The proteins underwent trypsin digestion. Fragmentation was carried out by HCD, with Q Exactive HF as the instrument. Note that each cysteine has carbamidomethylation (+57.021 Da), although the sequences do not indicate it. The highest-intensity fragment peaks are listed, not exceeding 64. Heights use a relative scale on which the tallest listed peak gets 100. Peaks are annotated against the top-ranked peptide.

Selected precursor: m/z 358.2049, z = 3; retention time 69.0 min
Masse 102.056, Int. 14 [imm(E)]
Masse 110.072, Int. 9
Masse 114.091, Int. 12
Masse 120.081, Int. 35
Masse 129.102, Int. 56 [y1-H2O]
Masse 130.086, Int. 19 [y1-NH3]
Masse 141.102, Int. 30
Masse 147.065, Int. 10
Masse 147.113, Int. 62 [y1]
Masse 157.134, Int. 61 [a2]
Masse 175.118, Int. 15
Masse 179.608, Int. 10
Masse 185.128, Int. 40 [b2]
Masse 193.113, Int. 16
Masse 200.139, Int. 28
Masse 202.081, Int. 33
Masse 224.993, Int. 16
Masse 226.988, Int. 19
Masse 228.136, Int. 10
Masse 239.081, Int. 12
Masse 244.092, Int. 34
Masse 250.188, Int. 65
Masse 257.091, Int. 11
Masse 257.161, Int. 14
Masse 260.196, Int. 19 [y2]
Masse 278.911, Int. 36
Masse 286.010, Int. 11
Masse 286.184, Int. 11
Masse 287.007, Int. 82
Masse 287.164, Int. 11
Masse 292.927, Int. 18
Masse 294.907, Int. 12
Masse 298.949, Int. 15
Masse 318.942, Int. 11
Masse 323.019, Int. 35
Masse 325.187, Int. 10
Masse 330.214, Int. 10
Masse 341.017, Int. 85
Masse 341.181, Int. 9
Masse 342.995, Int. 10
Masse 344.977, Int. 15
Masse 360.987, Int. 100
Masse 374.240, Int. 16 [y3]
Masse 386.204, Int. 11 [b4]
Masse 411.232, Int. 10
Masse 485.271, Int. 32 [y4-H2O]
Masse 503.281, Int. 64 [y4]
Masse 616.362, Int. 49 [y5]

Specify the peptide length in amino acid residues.
10 residues long.

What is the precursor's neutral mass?
1071.593 Da, from (m/z − 1.00728) × 3.

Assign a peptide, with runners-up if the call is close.
ALNSALENIK
Match confidence: 99%

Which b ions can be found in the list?
b2 and b4.

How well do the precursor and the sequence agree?
Calculated m/z: 358.2048; error: +0.4 ppm.